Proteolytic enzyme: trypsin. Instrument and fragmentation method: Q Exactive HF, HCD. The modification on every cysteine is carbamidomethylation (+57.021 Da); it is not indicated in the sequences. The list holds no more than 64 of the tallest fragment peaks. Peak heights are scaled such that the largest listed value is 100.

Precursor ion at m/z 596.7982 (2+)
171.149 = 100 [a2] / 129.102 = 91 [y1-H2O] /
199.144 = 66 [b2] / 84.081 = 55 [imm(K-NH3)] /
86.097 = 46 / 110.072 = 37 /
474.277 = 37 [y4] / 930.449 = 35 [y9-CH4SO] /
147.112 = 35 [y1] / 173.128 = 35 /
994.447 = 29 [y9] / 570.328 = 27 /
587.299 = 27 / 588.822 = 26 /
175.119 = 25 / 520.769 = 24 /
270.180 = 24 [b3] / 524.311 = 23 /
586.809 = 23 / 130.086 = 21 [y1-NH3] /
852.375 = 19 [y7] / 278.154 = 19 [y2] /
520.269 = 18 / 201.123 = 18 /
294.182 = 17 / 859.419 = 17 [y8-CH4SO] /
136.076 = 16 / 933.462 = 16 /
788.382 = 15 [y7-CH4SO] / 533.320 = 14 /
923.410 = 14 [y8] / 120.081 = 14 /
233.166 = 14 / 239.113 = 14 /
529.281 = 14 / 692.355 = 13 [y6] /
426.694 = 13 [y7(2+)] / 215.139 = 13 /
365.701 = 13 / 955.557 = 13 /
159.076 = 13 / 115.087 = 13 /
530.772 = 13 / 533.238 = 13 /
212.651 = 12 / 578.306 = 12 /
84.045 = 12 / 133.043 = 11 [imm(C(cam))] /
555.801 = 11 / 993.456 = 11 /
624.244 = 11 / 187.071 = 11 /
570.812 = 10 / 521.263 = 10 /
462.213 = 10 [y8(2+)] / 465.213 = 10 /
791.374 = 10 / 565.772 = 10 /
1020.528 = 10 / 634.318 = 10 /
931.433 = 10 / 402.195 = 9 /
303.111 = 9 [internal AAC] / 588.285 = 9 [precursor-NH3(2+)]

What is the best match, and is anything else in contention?
#1 VVAACAM[Oxidation]PVMK - confident

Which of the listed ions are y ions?
y1, y2, y4, y6, y7, y8 and y9.